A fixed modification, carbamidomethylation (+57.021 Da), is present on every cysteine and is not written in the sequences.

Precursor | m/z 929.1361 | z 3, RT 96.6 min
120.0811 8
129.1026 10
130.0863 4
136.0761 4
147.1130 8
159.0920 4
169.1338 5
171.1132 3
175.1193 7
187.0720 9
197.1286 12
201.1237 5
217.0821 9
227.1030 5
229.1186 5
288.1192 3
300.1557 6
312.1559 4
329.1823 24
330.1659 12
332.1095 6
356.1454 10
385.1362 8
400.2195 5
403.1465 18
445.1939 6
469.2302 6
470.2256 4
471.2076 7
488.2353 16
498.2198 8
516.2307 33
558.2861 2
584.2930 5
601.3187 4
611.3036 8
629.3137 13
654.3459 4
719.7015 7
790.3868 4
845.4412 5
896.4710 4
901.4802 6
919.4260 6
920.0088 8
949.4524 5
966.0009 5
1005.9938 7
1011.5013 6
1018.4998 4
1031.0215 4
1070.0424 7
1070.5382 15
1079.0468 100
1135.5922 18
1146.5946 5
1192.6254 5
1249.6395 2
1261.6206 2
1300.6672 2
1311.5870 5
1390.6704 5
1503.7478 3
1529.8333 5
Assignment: ADTDLLPEEIGKLEDKVECANNALK
Match probability: 0.99
Alternatives: none in contention
Modifications: only the fixed ones | Chemical formula: C118H197N31O44S | Precursor error: +0.5 ppm | Explained intensity: 73% | Protein match: Sorting nexin-7 (SNX7, Q9UNH6) | Position in protein: 307-331 | Neutral mass: 2784.386 Da
Explained peaks: y1-H2O (129.1026) | y1-NH3 (130.0863) | y1 (147.1130) | internal IG (171.1132) | b2 (187.0720) | internal DL-CO (201.1237) | internal DT (217.0821) | internal PE (227.1030) | internal DL (229.1186) | b3 (288.1192) | internal EIG (300.1557) | internal TDL-H2O (312.1559) | internal TDL (330.1659) | internal DTD (332.1095) | internal PEE (356.1454) | b4-H2O (385.1362) | b4 (403.1465) | internal DTDL (445.1939) | internal LPEE (469.2302) | a5 (488.2353) | b5-H2O (498.2198) | b5 (516.2307) | a6 (601.3187) | b6-H2O (611.3036) | b6 (629.3137) | internal PEEIGK (654.3459) | y7 (790.3868) | y16 2+ (901.4802) | y8 (919.4260) | y17 2+ (966.0009) | y9 (1018.4998) | y19-H2O 2+ (1070.0424) | y19-NH3 2+ (1070.5382) | y19 2+ (1079.0468) | y20 2+ (1135.5922) | y10 (1146.5946) | y22 2+ (1249.6395) | y11 (1261.6206) | y12 (1390.6704) | y13 (1503.7478)

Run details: Source organism: Homo sapiens. The study tests whether extracting human tissue proteins with Triton X-100/TBS buffer, enriching low-abundance proteins with ProteoMiner and fractionating peptides helps find 'missing proteins' not yet confirmed by mass spectrometry. Bladder, colon, kidney and liver tissues were each analysed as many peptide fractions. Candidates were then checked by PRM. Experimental condition: material: bladder tissue; method: LC-MS/MS, Q Exactive HF. Proteins were digested with trypsin. Fragmentation was done with HCD.